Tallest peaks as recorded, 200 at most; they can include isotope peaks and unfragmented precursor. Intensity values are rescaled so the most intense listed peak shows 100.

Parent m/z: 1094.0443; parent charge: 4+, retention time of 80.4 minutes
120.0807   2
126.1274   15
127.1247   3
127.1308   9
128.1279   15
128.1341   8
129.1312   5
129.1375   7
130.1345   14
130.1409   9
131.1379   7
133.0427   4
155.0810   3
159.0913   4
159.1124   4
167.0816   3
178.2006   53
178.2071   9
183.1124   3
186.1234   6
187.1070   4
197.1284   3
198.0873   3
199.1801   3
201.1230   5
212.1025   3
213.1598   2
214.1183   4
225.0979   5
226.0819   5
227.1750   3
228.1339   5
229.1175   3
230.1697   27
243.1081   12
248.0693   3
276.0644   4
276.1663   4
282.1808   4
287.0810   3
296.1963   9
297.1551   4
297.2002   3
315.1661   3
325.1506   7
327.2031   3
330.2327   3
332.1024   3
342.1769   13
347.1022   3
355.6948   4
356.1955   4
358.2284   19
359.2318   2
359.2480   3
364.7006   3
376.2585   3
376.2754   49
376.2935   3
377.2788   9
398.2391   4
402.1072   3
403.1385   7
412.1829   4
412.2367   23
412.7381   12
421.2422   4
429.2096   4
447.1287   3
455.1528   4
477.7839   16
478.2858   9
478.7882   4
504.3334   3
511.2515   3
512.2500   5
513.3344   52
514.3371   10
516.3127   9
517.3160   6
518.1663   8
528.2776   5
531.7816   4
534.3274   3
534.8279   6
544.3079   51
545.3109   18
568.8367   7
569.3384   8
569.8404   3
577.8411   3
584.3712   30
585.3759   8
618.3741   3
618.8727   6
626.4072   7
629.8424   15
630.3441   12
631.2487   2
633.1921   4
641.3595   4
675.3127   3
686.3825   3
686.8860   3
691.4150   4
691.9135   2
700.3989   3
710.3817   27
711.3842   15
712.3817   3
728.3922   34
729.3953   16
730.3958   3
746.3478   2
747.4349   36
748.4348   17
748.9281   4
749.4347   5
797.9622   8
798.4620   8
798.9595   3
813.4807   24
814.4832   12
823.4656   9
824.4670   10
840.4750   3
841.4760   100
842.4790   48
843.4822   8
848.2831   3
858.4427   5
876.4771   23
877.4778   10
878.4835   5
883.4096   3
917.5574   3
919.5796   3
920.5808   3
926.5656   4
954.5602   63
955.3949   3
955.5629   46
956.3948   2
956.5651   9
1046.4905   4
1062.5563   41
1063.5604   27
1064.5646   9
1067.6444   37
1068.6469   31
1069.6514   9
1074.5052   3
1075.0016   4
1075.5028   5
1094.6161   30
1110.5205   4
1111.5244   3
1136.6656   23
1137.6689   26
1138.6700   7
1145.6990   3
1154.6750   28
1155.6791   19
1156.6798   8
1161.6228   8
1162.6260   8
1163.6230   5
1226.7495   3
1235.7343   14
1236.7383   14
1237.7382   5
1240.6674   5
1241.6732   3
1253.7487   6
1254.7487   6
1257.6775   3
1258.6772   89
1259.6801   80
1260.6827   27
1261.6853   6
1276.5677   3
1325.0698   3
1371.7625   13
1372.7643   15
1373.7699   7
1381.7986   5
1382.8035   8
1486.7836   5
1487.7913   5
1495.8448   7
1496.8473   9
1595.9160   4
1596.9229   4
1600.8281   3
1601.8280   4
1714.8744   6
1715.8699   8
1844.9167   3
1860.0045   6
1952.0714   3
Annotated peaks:
376.2754,y1
513.3344,y2
584.3712,y3
747.4349,y4
876.4771,y5
1062.5563,y6
531.7816,y6^2
1161.6228,y7
1258.6772,y8
629.8424,y8^2
1371.7625,y9
686.3825,y9^2
1486.7836,y10
1601.8280,y11
1715.8699,y13
1046.4905,y16^2
1075.0016,y17^2
1110.5205,y18^2
358.2284,b2
544.3079,b3
641.3595,b4
728.3922,b5
841.4760,b6
954.5602,b7
1067.6444,b8
1154.6750,b9
1253.7487,b10
1381.7986,b11
1495.8448,b12
359.2480,y1-NH3
1240.6674,y8-H2O
1325.0698,y22-NH3^2
710.3817,b5-H2O
823.4656,b6-H2O
1136.6656,b9-H2O
1235.7343,b10-H2O
330.2327,a2
516.3127,a3
700.3989,a5
813.4807,a6
926.5656,a7
159.1124,SV-CO internal
183.1124,SI-H2O internal
186.1234,NV-CO internal
187.1070,SV internal
197.1284,PV internal
199.1801,IL-CO internal
201.1230,SI internal
213.1598,VI internal
214.1183,NV internal
227.1750,IL internal
228.1339,VQ internal
229.1175,ID internal
243.1081,QN internal
248.0693,SC[Carbamidomethyl] internal
276.0644,DC[Carbamidomethyl] internal
297.1551,SVQ-H2O internal
315.1661,SVQ internal
327.2031,NVI internal
332.1024,C[Carbamidomethyl]GN internal
342.1769,VQN internal
347.1022,C[Carbamidomethyl]EG internal
403.1385,C[Carbamidomethyl]GNA internal
429.2096,SVQN internal
447.1287,DC[Carbamidomethyl]GN internal
512.2500,PVWE internal
675.3127,PVWEY internal
746.3478,PVWEYA internal
133.0427,imm(C(cam))
159.0913,imm(W)
230.1697,whole tag
126.1274,reporter ion
127.1247,reporter ion
127.1308,reporter ion
128.1279,reporter ion
128.1341,reporter ion
129.1312,reporter ion
129.1375,reporter ion
130.1345,reporter ion
130.1409,reporter ion
131.1379,reporter ion
359.2318,b2+i
377.2788,y1+i
514.3371,y2+i
517.3160,a3+i
545.3109,b3+i
585.3759,y3+i
630.3441,y8^2+i
686.8860,y9^2+i
711.3842,b5-H2O+i
712.3817,b5-H2O+2i
729.3953,b5+i
730.3958,b5+2i
748.4348,y4+i
749.4347,y4+2i
814.4832,a6+i
842.4790,b6+i
843.4822,b6+2i
877.4778,y5+i
878.4835,y5+2i
955.5629,b7+i
956.5651,b7+2i
1063.5604,y6+i
1064.5646,y6+2i
1068.6469,b8+i
1069.6514,b8+2i
1075.5028,y17^2+i
1137.6689,b9-H2O+i
1138.6700,b9-H2O+2i
1155.6791,b9+i
1156.6798,b9+2i
1162.6260,y7+i
1163.6230,y7+2i
1236.7383,b10-H2O+i
1237.7382,b10-H2O+2i
1241.6732,y8-H2O+i
1254.7487,b10+i
1259.6801,y8+i
1260.6827,y8+2i
1261.6853,y8+3i
1372.7643,y9+i
1373.7699,y9+2i
1382.8035,b11+i
1487.7913,y10+i
1496.8473,b12+i
Top candidate: [TMT6plex]-GAWPSILLSVQNVIDC[Carbamidomethyl]GNAGSC[Carbamidomethyl]EGGN[Deamidated]DLPVWEYAHK[TMT6plex]
Reliability: 50%
Other candidates: [TMT6plex]-GAWPSILLSVQNVIDC[Carbamidomethyl]GNAGSC[Carbamidomethyl]EGGNDLPVWEYAHK[TMT6plex] via the M+1 peak (prob. 45%)
Protein: Cathepsin Z (Ctsz, Q9WUU7); Location: 113-148; Species: Mus musculus

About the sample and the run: Sample origin: Mus musculus. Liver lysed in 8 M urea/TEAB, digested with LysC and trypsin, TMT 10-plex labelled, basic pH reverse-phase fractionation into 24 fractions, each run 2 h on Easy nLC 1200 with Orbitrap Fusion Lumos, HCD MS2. Sample details: run type: fraction series; material: liver; genotype: Hlcs floxed; time: 24 h fasted; tmt mix: eGFP-injected control and iCre-injected Hlcs liver knockout; fraction: 12. The digestion used trypsin. Fragmentation by HCD; spectra measured on Orbitrap Fusion Lumos.